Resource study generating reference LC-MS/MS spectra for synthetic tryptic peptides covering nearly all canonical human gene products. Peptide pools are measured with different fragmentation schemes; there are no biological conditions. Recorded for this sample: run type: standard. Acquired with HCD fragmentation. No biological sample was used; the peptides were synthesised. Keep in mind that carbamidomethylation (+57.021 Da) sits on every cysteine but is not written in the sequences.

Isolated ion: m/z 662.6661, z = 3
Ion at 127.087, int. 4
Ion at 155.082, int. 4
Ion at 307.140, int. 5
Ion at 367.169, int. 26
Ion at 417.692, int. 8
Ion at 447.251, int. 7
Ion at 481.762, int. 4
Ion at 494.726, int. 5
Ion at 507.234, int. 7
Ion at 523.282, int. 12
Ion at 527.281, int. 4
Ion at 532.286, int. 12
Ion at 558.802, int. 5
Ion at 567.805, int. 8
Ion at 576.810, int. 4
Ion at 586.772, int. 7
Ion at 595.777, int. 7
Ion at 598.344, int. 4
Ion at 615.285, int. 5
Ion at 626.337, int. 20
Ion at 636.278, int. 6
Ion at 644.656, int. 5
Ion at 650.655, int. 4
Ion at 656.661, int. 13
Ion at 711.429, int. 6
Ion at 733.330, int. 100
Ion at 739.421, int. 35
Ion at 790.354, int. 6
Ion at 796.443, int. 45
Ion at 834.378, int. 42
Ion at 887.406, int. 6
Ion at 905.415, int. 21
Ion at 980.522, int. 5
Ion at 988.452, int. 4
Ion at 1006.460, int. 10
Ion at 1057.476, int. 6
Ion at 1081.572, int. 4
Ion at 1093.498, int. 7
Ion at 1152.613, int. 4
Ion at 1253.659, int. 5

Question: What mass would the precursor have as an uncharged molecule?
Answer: The neutral mass is 1984.976 Da, from (m/z − 1.00728) × 3.

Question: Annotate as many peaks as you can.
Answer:
507.234  y4
636.278  y5 +E
733.330  y6 +P
367.169  y6^2
834.378  y7 +T
417.692  y7^2
905.415  y8 +A
1006.460  y9 +T
1093.498  y10 +S
595.777  y11^2 +P
626.337  b8
739.421  b9 +L
796.443  b10 +G
447.251  b11^2 +P
980.522  b12 +S
1081.572  b13 +T
1152.613  b14 +A
576.810  b14^2
1253.659  b15 +T
887.406  y8-H2O
988.452  y9-H2O
494.726  y9-H2O^2
586.772  y11-H2O^2
615.285  y12-H2O^2
481.762  b12-H2O^2
532.286  b13-H2O^2
567.805  b14-H2O^2
598.344  a8
711.429  a9
656.661  parent-H2O^3
127.087  internal GP-CO
155.082  internal GP

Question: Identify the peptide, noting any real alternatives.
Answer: GGAGRAGVLGPSTATPECTAR
Match confidence: 0.99
Other contenders: nothing close

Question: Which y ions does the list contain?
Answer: y4, y5, y6, y7, y8, y9, y10 and y11.

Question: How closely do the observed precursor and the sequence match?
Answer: From the calculated m/z, 662.6656, an error of +0.8 ppm follows.

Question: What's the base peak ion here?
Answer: It is y6 at m/z 733.330: the last 6 residues (PECTAR), charge 1+.

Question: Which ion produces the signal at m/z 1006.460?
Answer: m/z 1006.460 is due to y9, that is, the last 9 residues (TATPECTAR), charge 1+.